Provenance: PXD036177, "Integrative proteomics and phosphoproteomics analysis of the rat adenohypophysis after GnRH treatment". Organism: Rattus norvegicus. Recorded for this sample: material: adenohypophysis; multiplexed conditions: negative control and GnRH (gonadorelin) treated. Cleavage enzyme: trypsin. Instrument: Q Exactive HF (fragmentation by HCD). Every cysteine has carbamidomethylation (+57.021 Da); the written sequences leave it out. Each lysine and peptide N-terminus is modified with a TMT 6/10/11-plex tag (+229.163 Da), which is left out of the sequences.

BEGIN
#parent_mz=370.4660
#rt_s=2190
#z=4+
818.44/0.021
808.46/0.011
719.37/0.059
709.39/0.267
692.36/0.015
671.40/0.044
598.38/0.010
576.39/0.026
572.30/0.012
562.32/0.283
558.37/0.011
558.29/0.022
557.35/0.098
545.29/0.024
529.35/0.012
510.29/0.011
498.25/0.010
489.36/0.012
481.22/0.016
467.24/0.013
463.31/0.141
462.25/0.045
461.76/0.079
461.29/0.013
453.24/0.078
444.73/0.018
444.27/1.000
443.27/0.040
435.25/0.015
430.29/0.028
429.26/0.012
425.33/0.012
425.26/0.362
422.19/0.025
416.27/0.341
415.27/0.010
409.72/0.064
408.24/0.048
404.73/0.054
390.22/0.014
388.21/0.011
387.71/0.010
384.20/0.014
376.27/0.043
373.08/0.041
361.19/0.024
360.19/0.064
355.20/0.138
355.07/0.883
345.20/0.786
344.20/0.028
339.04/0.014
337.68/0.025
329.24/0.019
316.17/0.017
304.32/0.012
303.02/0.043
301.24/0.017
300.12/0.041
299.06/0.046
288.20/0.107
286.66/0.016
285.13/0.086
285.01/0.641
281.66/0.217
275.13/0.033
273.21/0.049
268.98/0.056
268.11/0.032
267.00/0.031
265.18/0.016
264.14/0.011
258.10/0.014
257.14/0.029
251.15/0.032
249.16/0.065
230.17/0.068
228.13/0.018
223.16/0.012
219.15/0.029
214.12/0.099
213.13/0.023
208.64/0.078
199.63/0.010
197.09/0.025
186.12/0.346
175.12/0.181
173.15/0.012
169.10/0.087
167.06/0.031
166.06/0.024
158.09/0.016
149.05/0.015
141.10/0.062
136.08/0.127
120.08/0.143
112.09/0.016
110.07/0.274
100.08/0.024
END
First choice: DVINVFHHLR
How sure: very high, 99%
Calculated mass: 1477.8357 Da | Explained intensity: 62% | Backbone bonds with an ion: 9 of 9 | Species: Rattus norvegicus
Matched peaks:
* 110.07 = immonium H
* 112.09 = immonium R-NH3
* 120.08 = immonium F
* 158.09 = y1-NH3
* 175.12 = y1
* 186.12 = internal-NV-CO
* 213.13 = y3^2+
* 214.12 = internal-NV
* 223.16 = internal-HL-CO
* 228.13 = internal-IN
* 230.17 = cleaved tag
* 251.15 = internal-HL
* 257.14 = internal-FH-CO
* 275.13 = internal-HH
* 281.66 = y4^2+
* 285.13 = internal-FH
* 288.20 = y2
* 345.20 = b1
* 355.20 = y5^2+
* 361.19 = internal-NVF
* 384.20 = internal-VFH
* 388.21 = internal-HHL
* 404.73 = y6^2+
* 408.24 = y3-NH3
* 416.27 = a2
* 422.19 = internal-FHH
* 425.26 = y3
* 444.27 = b2
* 453.24 = y7-NH3^2+
* 461.76 = y7^2+
* 498.25 = internal-NVFH
* 529.35 = a3
* 545.29 = y4-NH3
* 557.35 = b3
* 562.32 = y4
* 671.40 = b4
* 692.36 = y5-NH3
* 709.39 = y5
* 808.46 = y6